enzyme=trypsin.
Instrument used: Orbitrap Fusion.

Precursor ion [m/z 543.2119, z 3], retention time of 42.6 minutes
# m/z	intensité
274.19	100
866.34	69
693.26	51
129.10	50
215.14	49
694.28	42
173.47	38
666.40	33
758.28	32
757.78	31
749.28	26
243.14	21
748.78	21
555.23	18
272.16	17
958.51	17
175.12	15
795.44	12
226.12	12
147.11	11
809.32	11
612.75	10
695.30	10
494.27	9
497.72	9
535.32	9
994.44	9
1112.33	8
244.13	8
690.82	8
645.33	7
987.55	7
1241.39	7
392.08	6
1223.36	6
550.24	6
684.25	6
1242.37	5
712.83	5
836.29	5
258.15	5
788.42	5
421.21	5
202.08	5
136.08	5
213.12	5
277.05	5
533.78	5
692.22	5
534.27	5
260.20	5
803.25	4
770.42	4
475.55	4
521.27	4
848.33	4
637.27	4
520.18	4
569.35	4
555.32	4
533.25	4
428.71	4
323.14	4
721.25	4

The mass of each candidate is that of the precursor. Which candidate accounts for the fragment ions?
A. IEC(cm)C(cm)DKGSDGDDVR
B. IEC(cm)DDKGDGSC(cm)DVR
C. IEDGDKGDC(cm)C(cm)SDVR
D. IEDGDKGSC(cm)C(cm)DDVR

The peptide is IEC(cm)DDKGDGSC(cm)DVR (B).

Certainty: very high, 99%
Fragment assignments: y2 274.19, y8 866.34, y12++ 693.26, a2 215.14, y6 694.28, y13++ 13C 758.28, y13++ 757.78, y13-NH3++ 749.28, b2 243.14, y13-H2O++ 748.78, y10++ 555.23, y1 175.12, y7 809.32, y11++ 612.75, y9++ 497.72, y9 994.44, int(DK) 244.13, int(C(cm)DD) 392.08, y4 550.24, y12-H2O++ 684.25, int(C(cm)D) 277.05, y8-H2O 848.33, y5 637.27, int(C(cm)DDK) 520.18